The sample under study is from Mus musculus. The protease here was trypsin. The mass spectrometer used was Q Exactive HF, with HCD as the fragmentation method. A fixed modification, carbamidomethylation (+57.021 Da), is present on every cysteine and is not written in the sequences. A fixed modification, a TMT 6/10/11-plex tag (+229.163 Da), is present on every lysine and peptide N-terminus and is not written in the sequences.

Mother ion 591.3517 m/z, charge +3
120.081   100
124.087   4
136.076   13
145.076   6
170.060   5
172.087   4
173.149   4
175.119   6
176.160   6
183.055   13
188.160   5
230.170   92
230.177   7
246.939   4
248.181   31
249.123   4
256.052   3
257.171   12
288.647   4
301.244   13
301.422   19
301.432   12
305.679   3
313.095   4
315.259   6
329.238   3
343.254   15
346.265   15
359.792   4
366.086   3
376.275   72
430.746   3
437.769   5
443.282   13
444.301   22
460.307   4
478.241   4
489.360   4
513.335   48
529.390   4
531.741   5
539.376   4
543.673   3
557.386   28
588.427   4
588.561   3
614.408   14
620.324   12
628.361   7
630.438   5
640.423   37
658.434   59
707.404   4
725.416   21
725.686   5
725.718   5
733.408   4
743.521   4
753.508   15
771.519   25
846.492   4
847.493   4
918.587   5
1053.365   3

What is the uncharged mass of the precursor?
Multiplying (m/z − 1.00728) by 3 gives a neutral mass of 1771.033 Da.

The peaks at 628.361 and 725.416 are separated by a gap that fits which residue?
Delta = 97.055; match: proline (P) (residue mass 97.053).

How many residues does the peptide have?
Its length is 11 residues.

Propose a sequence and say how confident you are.
ITLTLFEPDHK
Estimated confidence: near certain, 99%

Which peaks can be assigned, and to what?
- immonium F, 120.08
- tag ion, 230.17
- y2^2, 257.17
- y3-H2O^2, 305.68
- a1, 315.26
- b1, 343.25
- y1, 376.28
- b2, 444.30
- y2, 513.34
- a3, 529.39
- b3-H2O, 539.38
- b3, 557.39
- y3, 628.36
- a4, 630.44
- b4-H2O, 640.42
- b4, 658.43
- y4-H2O, 707.40
- y4, 725.42
- a5, 743.52
- b5-H2O, 753.51
- b5, 771.52
- b6, 918.59
Likely co-fragmented peptide: EGGFLLVHTVLK/3 at m/z 591.03, with y2 489.36, y3 588.43, b4 620.32, b5 733.41, b6 846.49